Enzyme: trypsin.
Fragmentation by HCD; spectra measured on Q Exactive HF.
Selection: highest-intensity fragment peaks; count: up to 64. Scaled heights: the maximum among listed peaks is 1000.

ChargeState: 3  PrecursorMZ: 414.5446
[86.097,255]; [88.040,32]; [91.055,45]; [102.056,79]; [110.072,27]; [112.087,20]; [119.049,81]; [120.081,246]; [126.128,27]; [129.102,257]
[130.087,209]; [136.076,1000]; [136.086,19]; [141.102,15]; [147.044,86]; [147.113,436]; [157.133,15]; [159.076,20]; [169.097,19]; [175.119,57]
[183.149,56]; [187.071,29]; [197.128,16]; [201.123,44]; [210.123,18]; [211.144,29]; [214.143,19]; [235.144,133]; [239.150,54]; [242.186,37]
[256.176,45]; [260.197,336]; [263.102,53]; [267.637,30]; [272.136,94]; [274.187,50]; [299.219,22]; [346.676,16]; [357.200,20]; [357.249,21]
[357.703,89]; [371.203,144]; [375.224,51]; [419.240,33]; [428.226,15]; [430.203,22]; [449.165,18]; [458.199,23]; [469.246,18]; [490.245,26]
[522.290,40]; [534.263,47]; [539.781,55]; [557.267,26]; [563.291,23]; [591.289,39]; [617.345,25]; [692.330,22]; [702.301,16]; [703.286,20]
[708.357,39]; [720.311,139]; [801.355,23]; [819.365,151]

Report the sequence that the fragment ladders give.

The precursor ion at m/z 414.5446 carries charge 3+, so its neutral mass is 1240.612 Da.

Reading from the C-terminal end, the y series starts at water plus a proton (19.018):
y1 147.113: +128.095 = K
y2 260.197: +113.084 = L/I
y3 375.224: +115.027 = D
y4 522.290: +147.066 = F
y 708.357: +186.067 = a gap that fits W, or A + D, or E + G (order open)
Interval from the last y ion to the full peptide (MH+): 533.26 = residues not identified by this step

b ladder as read from the N-terminus, with a proton (1.007) as the base:
b 419.240: +418.233 = residues not identified by this step
b 534.263: +115.023 = tentatively D
b 591.289: +57.026 = G

From b 591.289, y 522.290 and the neutral mass: 129.05 = E

Partial sequence: [418.233 Da][115.023 Da]GEFDLK. I and L are not distinguished.

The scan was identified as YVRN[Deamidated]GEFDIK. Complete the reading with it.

418.233: YVR, 418.233 by calculation
115.023: N[Deamidated], 115.027 by calculation
The whole peptide comes to 1240.609 Da, against 1240.612 measured.

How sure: 0.99
Fragment assignments: 147.113 y1, 260.197 y2, 375.224 y3, 522.290 y4, 708.357 y6, 490.245 y8++, 539.781 y9++, 419.240 b3, 210.123 b3++, 534.263 b4, 267.637 b4++, 591.289 b5, 129.102 y1-H2O, 130.087 y1-NH3, 242.186 y2-H2O, 235.144 a2, 563.291 a5, 159.076 internal-GE-CO, 187.071 internal-GE, 256.176 internal-VR, 263.102 internal-FD, 272.136 internal-RN[Deamidated], 371.203 internal-VRN[Deamidated], 428.226 internal-VRN[Deamidated]G, 449.165 internal-N[Deamidated]GEF, 458.199 internal-RN[Deamidated]GE, 86.097 L/I immonium, 88.040 D immonium, 102.056 E immonium, 112.087 R-NH3 immonium, 120.081 F immonium, 136.076 Y immonium